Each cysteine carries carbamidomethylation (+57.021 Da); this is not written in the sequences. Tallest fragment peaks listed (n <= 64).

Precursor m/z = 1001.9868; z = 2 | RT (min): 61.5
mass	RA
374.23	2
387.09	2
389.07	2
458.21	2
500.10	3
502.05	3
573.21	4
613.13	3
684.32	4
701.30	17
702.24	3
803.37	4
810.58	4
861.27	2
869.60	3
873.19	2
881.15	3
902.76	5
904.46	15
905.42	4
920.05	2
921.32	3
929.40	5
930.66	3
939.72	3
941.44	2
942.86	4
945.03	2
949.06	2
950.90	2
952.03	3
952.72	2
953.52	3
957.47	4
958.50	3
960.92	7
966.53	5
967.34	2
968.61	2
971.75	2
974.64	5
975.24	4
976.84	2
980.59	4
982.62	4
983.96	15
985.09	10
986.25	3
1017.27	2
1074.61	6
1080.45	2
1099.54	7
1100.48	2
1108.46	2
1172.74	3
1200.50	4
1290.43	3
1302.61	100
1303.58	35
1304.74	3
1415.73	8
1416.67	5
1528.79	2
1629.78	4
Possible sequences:
* AQDCLLPMGITSENVAQR | firm, 99%
PTMs: only the fixed ones
Chemical formula: C82H139N25O29S2
Precursor mass error: -1.1 ppm
Share of listed intensity explained: 60%
Backbone bonds with an ion: 9 of 17
Observed mass: 2001.959 Da
Residues the ladder does not order: Q2-C4, P7-M8, G9-I10, S12-E13, N14-V15, A16-R18
Fragment assignments: y3 = 374.23 | b4-NH3 = 458.21 | b6-NH3 = 684.32 | b6 = 701.30 | b6 M+1 = 702.24 | y7 = 803.37 | y8 = 904.46 | y8 M+1 = 905.42 | b8 = 929.40 | y17++ = 966.53 | y10 = 1074.61 | b10 = 1099.54 | b10 M+1 = 1100.48 | b11 = 1200.50 | y12 = 1302.61 | y12 M+1 = 1303.58 | y13 = 1415.73 | b13 = 1416.67 | y14 = 1528.79 | b15 = 1629.78

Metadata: Digestion protease: trypsin. The method of fragmentation was CID. The fragment scans are low resolution (about ±0.5 m/z).